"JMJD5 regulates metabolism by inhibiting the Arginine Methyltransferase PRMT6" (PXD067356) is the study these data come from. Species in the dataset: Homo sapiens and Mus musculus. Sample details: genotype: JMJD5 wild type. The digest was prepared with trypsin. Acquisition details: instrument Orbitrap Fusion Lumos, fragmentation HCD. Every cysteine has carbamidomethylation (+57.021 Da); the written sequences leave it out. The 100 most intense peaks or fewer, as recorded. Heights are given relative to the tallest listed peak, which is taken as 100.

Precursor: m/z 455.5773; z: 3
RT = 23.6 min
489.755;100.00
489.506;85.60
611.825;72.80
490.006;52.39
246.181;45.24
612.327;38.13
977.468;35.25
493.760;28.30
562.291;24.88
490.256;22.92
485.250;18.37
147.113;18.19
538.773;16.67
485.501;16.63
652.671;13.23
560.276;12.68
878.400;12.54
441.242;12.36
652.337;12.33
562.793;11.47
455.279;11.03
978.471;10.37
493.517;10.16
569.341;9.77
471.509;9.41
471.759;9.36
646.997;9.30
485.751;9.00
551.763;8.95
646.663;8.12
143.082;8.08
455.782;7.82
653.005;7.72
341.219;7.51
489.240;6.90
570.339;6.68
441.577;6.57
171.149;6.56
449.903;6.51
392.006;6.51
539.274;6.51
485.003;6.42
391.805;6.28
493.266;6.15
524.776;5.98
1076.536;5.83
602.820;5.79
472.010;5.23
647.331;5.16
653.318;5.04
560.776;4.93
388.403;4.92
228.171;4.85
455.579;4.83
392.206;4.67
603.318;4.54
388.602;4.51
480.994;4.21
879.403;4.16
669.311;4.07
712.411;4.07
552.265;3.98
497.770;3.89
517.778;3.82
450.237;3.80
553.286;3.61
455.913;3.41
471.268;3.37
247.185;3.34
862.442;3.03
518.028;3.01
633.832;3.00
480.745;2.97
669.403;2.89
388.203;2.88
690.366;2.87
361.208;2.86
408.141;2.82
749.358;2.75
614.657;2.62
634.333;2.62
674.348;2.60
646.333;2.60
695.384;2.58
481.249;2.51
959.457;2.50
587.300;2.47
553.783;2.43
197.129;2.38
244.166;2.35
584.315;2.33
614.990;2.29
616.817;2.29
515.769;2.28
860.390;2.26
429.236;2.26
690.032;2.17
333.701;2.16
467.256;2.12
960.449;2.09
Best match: (carb)-VVERGKYEDVK [85%]
Chemical formula: C59H97N17O20
Calculated mass: 1363.7096 Da
Mass error: +0.4 ppm
Cleavages seen: 8 of 10
Order not fixed by the main ion series: R4-G5, Y7-E8
What each peak is: b1 (143.082), y1 (147.113), y2-H2O (228.171), y2 (246.181), y2 iso1 (247.185), y3 (361.208), internal YED (408.141), b7-H2O++ (429.236), p-NH3+++ (449.903), p-NH3+++ iso1 (450.237), p+++ (455.579), p+++ iso1 (455.913), internal ERGK (471.268), b8-H2O++ (493.760), y8++ (497.770), b9-NH3++ (551.763), b9-NH3++ iso1 (552.265), y9-H2O++ (553.286), y9-H2O++ iso1 (553.783), b9++ (560.276), b9++ iso1 (560.776), y9++ (562.291), y9++ iso1 (562.793), b5 (584.315), y10-H2O++ (602.820), y10-H2O++ iso1 (603.318), y10++ (611.825), y10++ iso1 (612.327), y5 (653.318), b6-NH3 (695.384), b6 (712.411)